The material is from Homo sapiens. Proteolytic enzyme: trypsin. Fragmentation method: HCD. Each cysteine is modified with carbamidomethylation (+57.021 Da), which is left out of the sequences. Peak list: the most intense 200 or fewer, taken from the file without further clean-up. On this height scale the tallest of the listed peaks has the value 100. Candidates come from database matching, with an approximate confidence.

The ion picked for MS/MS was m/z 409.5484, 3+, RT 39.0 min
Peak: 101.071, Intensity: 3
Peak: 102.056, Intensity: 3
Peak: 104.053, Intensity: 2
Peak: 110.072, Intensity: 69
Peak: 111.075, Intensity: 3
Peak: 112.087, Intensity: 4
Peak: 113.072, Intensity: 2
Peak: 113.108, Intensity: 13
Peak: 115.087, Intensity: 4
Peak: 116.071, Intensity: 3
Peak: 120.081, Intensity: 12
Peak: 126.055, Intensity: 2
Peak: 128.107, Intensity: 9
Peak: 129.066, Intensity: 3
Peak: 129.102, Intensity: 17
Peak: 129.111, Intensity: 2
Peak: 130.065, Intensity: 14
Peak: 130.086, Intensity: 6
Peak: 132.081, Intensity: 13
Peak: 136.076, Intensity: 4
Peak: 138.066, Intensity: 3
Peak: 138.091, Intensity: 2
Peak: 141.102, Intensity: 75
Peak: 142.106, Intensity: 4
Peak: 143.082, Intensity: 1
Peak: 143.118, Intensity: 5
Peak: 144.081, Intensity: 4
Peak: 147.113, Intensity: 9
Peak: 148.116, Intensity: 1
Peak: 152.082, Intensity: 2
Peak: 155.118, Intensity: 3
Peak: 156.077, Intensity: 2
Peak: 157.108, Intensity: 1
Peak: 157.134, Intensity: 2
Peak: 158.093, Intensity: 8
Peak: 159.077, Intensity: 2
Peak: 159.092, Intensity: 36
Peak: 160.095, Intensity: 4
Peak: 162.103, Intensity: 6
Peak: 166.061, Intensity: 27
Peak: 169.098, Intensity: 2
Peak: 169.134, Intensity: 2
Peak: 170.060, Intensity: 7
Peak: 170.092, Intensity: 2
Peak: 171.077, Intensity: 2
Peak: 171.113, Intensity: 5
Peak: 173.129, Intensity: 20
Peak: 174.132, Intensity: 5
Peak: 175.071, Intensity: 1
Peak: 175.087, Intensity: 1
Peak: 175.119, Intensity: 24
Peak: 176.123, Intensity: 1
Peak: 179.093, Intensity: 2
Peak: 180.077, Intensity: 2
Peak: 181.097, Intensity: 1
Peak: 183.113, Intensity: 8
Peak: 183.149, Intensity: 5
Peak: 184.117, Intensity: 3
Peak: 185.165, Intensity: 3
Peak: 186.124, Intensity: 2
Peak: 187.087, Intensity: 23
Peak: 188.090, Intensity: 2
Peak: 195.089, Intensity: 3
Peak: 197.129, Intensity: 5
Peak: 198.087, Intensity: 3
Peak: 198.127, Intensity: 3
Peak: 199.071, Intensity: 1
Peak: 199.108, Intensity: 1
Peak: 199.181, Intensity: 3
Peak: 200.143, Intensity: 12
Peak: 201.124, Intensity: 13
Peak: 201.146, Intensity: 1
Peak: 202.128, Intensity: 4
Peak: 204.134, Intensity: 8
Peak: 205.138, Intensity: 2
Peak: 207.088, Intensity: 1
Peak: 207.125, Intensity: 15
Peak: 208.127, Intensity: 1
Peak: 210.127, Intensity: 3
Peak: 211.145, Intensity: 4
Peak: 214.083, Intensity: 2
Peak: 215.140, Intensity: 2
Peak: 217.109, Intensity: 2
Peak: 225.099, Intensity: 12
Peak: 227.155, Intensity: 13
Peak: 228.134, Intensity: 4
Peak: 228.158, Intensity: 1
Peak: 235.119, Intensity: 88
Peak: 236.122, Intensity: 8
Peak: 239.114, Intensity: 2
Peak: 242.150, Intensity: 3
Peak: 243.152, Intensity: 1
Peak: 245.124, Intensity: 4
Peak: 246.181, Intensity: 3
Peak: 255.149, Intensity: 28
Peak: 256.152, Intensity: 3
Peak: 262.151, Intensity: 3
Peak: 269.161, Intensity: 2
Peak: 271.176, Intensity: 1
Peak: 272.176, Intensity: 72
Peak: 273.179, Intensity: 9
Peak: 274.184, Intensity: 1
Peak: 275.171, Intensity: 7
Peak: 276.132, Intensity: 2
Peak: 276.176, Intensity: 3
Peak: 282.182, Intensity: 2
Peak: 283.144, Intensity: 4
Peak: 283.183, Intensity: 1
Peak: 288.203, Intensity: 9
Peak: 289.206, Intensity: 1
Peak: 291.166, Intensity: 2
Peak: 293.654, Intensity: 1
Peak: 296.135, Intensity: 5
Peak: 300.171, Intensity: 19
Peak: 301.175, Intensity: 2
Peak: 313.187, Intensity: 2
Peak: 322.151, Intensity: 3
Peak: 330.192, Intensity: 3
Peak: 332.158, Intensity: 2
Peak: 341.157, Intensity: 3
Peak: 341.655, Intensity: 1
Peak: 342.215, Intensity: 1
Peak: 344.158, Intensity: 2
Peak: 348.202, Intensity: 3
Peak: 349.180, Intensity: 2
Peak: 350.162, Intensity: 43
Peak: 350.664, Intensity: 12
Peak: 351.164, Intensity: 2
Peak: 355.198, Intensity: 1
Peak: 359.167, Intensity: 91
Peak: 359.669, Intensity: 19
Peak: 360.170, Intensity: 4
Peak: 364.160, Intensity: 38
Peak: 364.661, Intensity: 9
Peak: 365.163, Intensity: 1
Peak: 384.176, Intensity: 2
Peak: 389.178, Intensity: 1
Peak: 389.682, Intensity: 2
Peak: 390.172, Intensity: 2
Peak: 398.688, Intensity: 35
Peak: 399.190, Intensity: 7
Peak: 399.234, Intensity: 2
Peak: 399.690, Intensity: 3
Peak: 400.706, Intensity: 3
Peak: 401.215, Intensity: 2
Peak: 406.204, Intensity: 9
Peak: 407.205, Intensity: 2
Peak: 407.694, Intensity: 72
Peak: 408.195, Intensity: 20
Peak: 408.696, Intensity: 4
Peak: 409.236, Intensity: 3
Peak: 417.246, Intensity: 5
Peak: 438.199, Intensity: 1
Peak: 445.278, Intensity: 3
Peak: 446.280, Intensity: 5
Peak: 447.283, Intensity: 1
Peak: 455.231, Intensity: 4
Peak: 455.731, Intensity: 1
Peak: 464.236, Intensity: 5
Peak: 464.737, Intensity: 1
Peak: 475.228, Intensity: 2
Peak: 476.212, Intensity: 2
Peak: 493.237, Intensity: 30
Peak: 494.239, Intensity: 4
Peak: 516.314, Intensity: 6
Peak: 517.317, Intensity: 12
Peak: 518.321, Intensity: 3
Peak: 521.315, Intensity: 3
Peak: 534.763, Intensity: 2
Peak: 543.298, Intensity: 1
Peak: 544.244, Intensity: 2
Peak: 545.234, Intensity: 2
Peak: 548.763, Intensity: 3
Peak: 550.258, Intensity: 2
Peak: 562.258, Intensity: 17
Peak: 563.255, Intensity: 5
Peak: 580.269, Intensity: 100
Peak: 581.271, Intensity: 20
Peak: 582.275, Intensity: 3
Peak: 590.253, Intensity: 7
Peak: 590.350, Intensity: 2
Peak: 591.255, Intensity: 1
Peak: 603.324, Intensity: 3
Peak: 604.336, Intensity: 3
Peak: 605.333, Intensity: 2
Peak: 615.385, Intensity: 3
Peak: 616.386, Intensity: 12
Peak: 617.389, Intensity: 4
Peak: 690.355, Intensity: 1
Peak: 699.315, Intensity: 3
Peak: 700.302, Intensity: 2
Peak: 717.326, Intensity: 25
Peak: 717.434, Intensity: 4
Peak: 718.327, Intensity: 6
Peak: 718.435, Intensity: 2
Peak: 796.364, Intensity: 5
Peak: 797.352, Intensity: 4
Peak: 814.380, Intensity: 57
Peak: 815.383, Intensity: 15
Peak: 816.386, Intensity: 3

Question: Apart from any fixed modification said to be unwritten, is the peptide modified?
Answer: No modification to report.

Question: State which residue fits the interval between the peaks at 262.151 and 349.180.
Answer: They sit 87.029 apart, and that matches serine (S) (residue mass 87.032).

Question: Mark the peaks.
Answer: {"175.119": "y1", "262.151": "y2", "349.180": "y3", "406.204": "y4", "493.237": "y5", "580.269": "y6", "717.326": "y7", "359.167": "y7++", "814.380": "y8", "407.694": "y8++", "464.236": "y9++", "300.171": "b2", "157.108": "y1-H2O", "158.093": "y1-NH3", "245.124": "y2-NH3", "332.158": "y3-NH3", "389.178": "y4-NH3", "475.228": "y5-H2O", "476.212": "y5-NH3", "562.258": "y6-H2O", "699.315": "y7-H2O", "700.302": "y7-NH3", "350.162": "y7-H2O++", "796.364": "y8-H2O", "797.352": "y8-NH3", "398.688": "y8-H2O++", "455.231": "y9-H2O++", "548.763": "y10-NH3++", "272.176": "a2", "175.071": "internal SS", "183.149": "internal IP-CO", "207.088": "internal HS-H2O", "207.125": "internal PH-CO", "211.145": "internal IP", "225.099": "internal HS", "235.119": "internal PH", "322.151": "internal PHS", "348.202": "internal IPH", "110.072": "imm H", "112.087": "imm R-NH3", "159.092": "imm W", "111.075": "imm H 13C", "160.095": "imm W 13C", "176.123": "y1 13C", "208.127": "internal PH-CO 13C", "236.122": "internal PH 13C", "273.179": "a2 13C", "274.184": "a2 13C2", "301.175": "b2 13C", "350.664": "y7-H2O++ 13C", "351.164": "y7-H2O++ 13C2", "359.669": "y7++ 13C", "360.170": "y7++ 13C2", "399.190": "y8-H2O++ 13C", "399.690": "y8-H2O++ 13C2", "407.205": "y4 13C", "408.195": "y8++ 13C", "408.696": "y8++ 13C2", "455.731": "y9-H2O++ 13C", "464.737": "y9++ 13C", "494.239": "y5 13C", "581.271": "y6 13C", "582.275": "y6 13C2", "718.327": "y7 13C", "815.383": "y8 13C", "816.386": "y8 13C2"}

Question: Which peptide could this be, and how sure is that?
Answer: IWIPHSSGSSR
Estimated confidence: very strong

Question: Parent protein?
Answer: 6-phosphofructo-2-kinase/fructose-2,6-bisphosphatase 1 (PFKFB1, P16118), residues 16 to 26.